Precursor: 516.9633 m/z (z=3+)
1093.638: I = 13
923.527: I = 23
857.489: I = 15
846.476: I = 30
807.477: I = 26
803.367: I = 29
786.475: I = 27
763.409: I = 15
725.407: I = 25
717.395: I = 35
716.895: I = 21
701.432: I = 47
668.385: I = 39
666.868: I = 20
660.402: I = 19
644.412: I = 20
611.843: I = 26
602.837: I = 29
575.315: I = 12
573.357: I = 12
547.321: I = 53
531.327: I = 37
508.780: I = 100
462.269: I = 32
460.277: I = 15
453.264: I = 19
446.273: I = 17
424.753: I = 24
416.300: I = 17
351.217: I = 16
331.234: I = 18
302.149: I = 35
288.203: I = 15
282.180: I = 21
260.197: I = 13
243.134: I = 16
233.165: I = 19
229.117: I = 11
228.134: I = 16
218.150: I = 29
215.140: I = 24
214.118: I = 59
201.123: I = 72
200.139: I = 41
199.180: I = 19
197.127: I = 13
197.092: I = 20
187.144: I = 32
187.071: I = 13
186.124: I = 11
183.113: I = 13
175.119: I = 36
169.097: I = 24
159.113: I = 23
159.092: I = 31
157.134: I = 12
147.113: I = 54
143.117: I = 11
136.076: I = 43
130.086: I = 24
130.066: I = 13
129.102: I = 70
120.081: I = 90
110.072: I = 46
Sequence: VNIEGLHNVIELAK
Confidence: 0.99
Other contenders: none
Modifications: none | Mass error: +0.6 ppm | Intensity explained: 46% | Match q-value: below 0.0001 | Species: Nasonia vitripennis | Neutral mass: 1547.868 Da
Annotated peaks: y1+ +K = 147.113, y2+ +A = 218.150, y3+ +L = 331.234, y4+ +E = 460.277, y5+ +I = 573.357, y7+ +NV = 786.475, y8+ +H = 923.527, y8++ = 462.269, y10+ +GL = 1093.638, y10++ = 547.321, y11++ +E = 611.843, y12++ +I = 668.385, y13++ +N = 725.407, b2+ +VN = 214.118, b7+ = 763.409, y1-H2O+ = 129.102, y1-NH3+ = 130.086, y2-H2O+ = 200.139, y2-NH3+ = 201.123, y8-H2O++ = 453.264, y11-H2O++ = 602.837, y13-NH3++ = 716.895, b2-NH3+ = 197.092, a2+ = 186.124, imm. H = 110.072, y13-NH3++ isotope = 717.395

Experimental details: Source species: Nasonia vitripennis. Enzyme: trypsin. For these measurements the instrument was Q Exactive HF.